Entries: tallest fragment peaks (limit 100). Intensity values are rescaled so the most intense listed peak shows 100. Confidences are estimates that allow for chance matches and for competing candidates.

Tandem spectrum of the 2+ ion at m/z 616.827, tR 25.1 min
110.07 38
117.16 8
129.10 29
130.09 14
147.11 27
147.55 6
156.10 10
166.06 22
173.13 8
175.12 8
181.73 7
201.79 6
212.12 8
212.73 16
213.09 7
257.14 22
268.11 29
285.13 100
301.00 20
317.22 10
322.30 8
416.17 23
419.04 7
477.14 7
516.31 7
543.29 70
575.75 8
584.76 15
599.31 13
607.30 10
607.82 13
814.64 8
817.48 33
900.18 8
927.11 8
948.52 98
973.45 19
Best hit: FHMK(+72.02)TAQGIK
Posterior probability: 0.90
PTMs: lactylation on K4 | Chemical formula: C55H89N15O15S | Calculated mass: 1231.6383 Da | Explained intensity: 67% | Measured neutral mass: 1231.639 Da | Stretches of unproven order: K4-T5, A6-Q7
Peak assignments: 110.07 immonium H, 129.10 y(1)-H2O, 130.09 y(1)-NH3, 147.11 y(1), 257.14 a(2), 285.13 b(2), 317.22 y(3), 416.17 b(3), 516.31 y(5), 543.29 y(9) 2+, 607.82 prec-H2O 2+, 817.48 y(7), 948.52 y(8), 973.45 b(8)

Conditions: Taxon: Frankliniella sp. BIOUG14947-G11. Experimental condition: material: whole insect; extract: anti-lactyllysine immunoaffinity enrichment. Proteins were proteolysed with trypsin. Instrument: Q Exactive HF; fragmentation: HCD.